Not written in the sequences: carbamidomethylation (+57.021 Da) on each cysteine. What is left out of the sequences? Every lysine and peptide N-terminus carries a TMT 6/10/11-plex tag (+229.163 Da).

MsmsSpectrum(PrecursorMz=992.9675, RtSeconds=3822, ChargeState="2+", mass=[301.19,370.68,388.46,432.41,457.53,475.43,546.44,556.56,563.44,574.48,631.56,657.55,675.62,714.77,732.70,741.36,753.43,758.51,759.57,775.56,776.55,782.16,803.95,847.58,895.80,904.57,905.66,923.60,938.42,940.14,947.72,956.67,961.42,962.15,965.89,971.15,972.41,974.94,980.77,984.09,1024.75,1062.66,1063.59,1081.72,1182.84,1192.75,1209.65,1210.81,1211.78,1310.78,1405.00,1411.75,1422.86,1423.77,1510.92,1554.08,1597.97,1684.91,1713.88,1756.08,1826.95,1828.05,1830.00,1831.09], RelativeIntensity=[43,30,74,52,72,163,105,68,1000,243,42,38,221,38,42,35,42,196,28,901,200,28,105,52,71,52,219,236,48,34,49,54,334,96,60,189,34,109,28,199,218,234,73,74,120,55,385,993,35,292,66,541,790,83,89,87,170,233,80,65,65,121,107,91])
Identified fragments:
432.41 y3 +CPR
563.44 y4 +M
775.56 y6 +PN[+0.9840]
904.57 y7 +E
961.42 y8 +G
1062.66 y9 +T
1209.65 y10 +F
1310.78 y11 +T
1411.75 y12 +T
1510.92 y13 +V
1597.97 y14 +S
1684.91 y15 +S
388.46 b2 +AS
475.43 b3 +S
574.48 b4 +V
675.62 b5 +T
923.60 b7 +TF
1024.75 b8 +T
1081.72 b9 +G
1210.81 b10 +E
1422.86 b12 +PN[+0.9840]
1554.08 b13 +M
1713.88 b14 +C
457.53 b3-H2O
556.56 b4-H2O
657.55 b5-H2O
905.66 b7-H2O
1405.00 b12-H2O
895.80 a7
1182.84 a10
546.44 a4 or y4-NH3
758.51 y6-NH3 or b6-H2O
984.09 parent-H2O²⁺
1063.59 y9 isotope
1211.78 b10 isotope
1423.77 b12 isotope
Peptide call: ASSVTTFTGEPN[+0.9840]MCPR
Posterior probability: 99%
Mods: deamidation on N12 | Precursor mass error: -1.4 ppm | Matched intensity: 82% | Bond coverage: 13 of 15 | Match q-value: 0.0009 | Source protein: Cysteine-rich protein 2 (Crip2, Q9DCT8) | Species: Mus musculus | Observed mass: 1983.920 Da | Order taken from the database: P11-N12, P15-R16

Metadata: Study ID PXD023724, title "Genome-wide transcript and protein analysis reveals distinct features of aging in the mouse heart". Sample: Mus musculus. Sample details: strain: Diversity Outbred; material: heart; mixed in run: 10 mice of ages 6, 12 and 18 months, both sexes. The peptides result from digestion with trypsin. The mass spectrometer used was Orbitrap Fusion, with CID as the fragmentation method. Low-resolution MS/MS; allow 0.5 m/z on fragment masses.